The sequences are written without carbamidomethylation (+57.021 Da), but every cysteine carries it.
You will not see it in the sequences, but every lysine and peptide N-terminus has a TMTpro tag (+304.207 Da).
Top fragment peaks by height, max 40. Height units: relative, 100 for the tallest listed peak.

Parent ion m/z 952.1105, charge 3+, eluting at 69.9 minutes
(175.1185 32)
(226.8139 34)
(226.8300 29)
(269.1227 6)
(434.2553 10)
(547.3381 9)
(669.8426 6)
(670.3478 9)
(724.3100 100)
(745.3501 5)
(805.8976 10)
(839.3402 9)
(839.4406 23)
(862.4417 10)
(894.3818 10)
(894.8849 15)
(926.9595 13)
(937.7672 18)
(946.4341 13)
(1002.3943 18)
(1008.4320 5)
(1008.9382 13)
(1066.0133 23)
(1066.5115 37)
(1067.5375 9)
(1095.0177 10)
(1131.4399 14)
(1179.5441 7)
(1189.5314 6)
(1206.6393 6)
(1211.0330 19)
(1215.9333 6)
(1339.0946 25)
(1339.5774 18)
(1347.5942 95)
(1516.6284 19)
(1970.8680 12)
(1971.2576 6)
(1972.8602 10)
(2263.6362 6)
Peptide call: ELYEVERDGNTIEYDGMTMER
Probability correct: 99%
Calculated monoisotopic mass: 2853.3122 Da; Matched intensity: 57%; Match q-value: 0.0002; Order not shown by the fragments: Y3-E4, V5-E6, R7-D8, G9-T11, G16-E20
Identified fragments:
(175.1185 32) (y1)
(226.8139 34) (?)
(226.8300 29) (?)
(269.1227 6) (?)
(434.2553 10) (b1)
(547.3381 9) (b2)
(669.8426 6) (b8^2)
(670.3478 9) (b8^2+i)
(724.3100 100) (y6)
(745.3501 5) (?)
(805.8976 10) (b11^2)
(839.3402 9) (y7)
(839.4406 23) (b4)
(862.4417 10) (b12^2)
(894.3818 10) (y15^2)
(894.8849 15) (y15^2+i)
(926.9595 13) (b13^2)
(937.7672 18) (?)
(946.4341 13) (prec-NH3^3)
(1002.3943 18) (y8)
(1008.4320 5) (y17^2)
(1008.9382 13) (?)
(1066.0133 23) (b15^2)
(1066.5115 37) (b15^2+i)
(1067.5375 9) (?)
(1095.0177 10) (?)
(1131.4399 14) (y9)
(1179.5441 7) (?)
(1189.5314 6) (?)
(1206.6393 6) (b7-NH3)
(1211.0330 19) (y20^2)
(1215.9333 6) (?)
(1339.0946 25) (?)
(1339.5774 18) (?)
(1347.5942 95) (?)
(1516.6284 19) (y13)
(1970.8680 12) (?)
(1971.2576 6) (?)
(1972.8602 10) (?)
(2263.6362 6) (?)

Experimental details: Enzyme used for proteolysis: trypsin. Measured on Orbitrap Fusion Lumos.